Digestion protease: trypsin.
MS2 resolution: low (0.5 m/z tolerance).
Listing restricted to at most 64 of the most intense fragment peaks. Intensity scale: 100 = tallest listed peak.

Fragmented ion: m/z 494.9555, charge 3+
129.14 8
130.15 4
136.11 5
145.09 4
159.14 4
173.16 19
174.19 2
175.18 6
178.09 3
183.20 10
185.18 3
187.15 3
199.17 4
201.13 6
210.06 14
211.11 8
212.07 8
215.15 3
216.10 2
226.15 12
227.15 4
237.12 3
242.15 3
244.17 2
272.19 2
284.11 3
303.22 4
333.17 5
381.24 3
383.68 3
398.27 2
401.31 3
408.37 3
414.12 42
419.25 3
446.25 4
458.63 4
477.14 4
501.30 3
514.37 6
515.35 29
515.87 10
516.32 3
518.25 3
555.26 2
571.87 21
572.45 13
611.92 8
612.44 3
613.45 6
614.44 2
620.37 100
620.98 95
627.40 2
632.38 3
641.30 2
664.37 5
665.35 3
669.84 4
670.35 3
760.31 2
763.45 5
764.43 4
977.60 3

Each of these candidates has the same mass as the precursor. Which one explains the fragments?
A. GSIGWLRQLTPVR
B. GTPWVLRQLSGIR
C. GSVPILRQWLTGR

Best fit: C
b and y ions matched: 7 for A, 5 for B and 12 for C.

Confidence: near certain
Peak assignments:
* 620.37 = y10(2+)
* 414.12 = y10(3+)
* 515.35 = y8(2+)
* 571.87 = y9(2+)
* 226.15 = b3-H2O
* 175.18 = y1
* 333.17 = y3
* 145.09 = b2
* 446.25 = y4
* 159.14 = imm W
* 632.38 = y5
* 760.31 = y6
* 244.17 = b3